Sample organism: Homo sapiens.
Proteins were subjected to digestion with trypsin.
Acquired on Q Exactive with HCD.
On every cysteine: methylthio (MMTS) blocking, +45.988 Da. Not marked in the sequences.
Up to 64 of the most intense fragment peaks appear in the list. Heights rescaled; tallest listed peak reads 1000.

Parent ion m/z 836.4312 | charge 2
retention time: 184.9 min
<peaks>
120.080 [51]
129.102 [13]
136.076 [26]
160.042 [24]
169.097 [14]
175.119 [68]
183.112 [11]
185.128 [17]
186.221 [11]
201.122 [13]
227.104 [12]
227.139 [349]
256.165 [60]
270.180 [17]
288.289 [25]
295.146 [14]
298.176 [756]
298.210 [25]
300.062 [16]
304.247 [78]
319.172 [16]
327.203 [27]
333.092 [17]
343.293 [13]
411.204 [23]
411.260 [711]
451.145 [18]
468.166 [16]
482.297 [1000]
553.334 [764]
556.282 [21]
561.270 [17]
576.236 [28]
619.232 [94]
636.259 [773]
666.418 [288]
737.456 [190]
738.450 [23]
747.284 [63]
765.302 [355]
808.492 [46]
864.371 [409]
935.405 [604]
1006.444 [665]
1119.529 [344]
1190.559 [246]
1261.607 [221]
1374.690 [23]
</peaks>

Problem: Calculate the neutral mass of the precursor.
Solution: With 1.00728 as the proton mass, (m/z − 1.00728) × 2 = 1670.848 Da.

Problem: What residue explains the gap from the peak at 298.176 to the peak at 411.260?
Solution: The observed gap, 113.084, agrees with the residue mass of leucine or isoleucine (L/I), 113.084.

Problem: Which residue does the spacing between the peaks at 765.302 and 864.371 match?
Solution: The residue matching the gap of 99.069 is valine (V), residue mass 99.068.

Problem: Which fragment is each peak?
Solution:
PA internal	169.097
y1+	175.119
LA internal	185.128
EP internal	227.104
b2+	227.139
ALA internal	256.165
a3+	270.180
b3+	298.176
LAL internal	298.210
y3+	319.172
ALAA internal	327.203
b4+	411.260
y4-NH3+	451.145
y4+	468.166
b5+	482.297
b6+	553.334
y6-NH3+	619.232
y6+	636.259
b7+	666.418
b8+	737.456
y7-H2O+	747.284
y7+	765.302
b9+	808.492
y8+	864.371
y9+	935.405
y10+	1006.444
y11+	1119.529
y12+	1190.559
y13+	1261.607
y14+	1374.690

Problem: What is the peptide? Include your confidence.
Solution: [Acetyl]-ALALAALAAVEPACGSR, firm